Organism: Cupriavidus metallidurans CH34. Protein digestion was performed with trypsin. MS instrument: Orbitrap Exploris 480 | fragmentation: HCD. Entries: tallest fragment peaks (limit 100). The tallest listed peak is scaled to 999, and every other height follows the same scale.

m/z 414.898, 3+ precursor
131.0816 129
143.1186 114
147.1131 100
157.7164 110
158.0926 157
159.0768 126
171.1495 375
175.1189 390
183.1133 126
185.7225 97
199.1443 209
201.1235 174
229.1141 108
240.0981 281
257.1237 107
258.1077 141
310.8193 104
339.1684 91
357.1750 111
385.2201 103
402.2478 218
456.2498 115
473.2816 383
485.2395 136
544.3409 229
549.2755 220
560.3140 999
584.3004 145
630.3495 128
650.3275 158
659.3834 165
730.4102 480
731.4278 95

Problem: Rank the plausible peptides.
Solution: VVEQQVSAQVR
Confidence: 99%

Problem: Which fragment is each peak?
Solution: 131.0816 [int. SA-CO], 158.0926 [y_1-NH3], 159.0768 [int. SA], 171.1495 [a_2], 175.1189 [y_1], 199.1443 [b_2], 240.0981 [int. EQ-H2O], 257.1237 [int. QQ], 258.1077 [int. EQ], 339.1684 [int. VEQ-H2O], 357.1750 [int. VEQ], 385.2201 [y_3-NH3], 402.2478 [y_3], 456.2498 [b_4], 473.2816 [y_4], 560.3140 [y_5], 584.3004 [b_5], 659.3834 [y_6]